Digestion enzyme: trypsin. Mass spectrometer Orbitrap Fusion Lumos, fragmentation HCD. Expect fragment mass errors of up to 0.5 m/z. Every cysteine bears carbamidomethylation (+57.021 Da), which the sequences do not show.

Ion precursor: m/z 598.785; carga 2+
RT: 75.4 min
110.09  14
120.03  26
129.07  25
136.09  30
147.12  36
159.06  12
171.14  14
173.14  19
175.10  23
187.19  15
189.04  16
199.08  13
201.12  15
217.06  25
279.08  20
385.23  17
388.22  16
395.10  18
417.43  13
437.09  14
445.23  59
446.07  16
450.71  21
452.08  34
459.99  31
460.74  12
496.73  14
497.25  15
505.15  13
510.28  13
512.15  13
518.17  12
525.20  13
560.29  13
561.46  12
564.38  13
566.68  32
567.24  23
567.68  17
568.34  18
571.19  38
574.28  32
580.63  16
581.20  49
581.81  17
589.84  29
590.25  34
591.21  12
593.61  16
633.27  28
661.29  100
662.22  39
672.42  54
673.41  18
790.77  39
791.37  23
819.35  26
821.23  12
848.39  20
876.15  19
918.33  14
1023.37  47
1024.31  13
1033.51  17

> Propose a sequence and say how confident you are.
YDVM[Oxidation]TGEPIR
Probability: 99%

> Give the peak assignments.
175.10 → y1
385.23 → y3
571.19 → y5
672.42 → y6
819.35 → y7
918.33 → y8
459.99 → y8^2
1033.51 → y9
279.08 → b2
525.20 → b4
497.25 → a4 or y4-NH3
589.84 → prec-H2O^2
673.41 → y6 M+1

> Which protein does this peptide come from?
Long-chain fatty acid transport protein 3 (Slc27a3, O88561), residues 446 to 455.

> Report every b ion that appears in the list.
b2 and b4.

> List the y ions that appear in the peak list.
y1, y3, y5, y6, y7, y8 and y9.